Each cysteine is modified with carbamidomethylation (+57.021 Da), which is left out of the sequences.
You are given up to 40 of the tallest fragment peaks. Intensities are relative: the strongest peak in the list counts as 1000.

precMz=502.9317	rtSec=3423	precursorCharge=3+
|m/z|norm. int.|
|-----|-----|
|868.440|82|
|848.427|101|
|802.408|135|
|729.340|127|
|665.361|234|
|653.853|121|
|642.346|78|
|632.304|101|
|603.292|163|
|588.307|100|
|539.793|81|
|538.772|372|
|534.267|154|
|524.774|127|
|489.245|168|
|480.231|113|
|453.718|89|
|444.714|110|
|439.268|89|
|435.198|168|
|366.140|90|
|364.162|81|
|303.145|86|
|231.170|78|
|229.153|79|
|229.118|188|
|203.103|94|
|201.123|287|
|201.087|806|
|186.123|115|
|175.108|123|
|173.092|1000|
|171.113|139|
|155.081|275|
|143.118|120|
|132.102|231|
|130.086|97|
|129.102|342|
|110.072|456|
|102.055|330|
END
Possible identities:
1) AEVEGKDLPEHAVL	0.99
PTMs: none
Bonds covered: 8 of 13
Cleavage: one end was not made by the enzyme
Order taken from the database: A1-E2, V3-E4, G5-D7, P9-E10
Marked peaks:
a2: 173.092
b2: 201.087
immonium H: 110.072
immonium E: 102.055
int(EV-CO): 201.123
y6: 665.361
y1: 132.102
int(EV): 229.118
int(PEHA): 435.198
b11++: 603.292
int(PEHAV): 534.267
int(AV): 171.113
b7: 729.340
y12++: 653.853
int(AV-CO): 143.118
int(GK): 186.123
y4: 439.268
y10++: 539.793
int(PEH): 364.162
y2: 231.170

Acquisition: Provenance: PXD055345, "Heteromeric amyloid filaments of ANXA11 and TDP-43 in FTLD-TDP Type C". This sample is of Homo sapiens origin. The sample: material: prefrontal cortex, sarkosyl-insoluble filament extract; clinical group: FTLD-TDP type C; extract: sarkosyl-insoluble, chymotrypsin digest; fraction: 1. Digestion enzyme: chymotrypsin. The spectra come from Q Exactive Plus, and fragmentation was by HCD.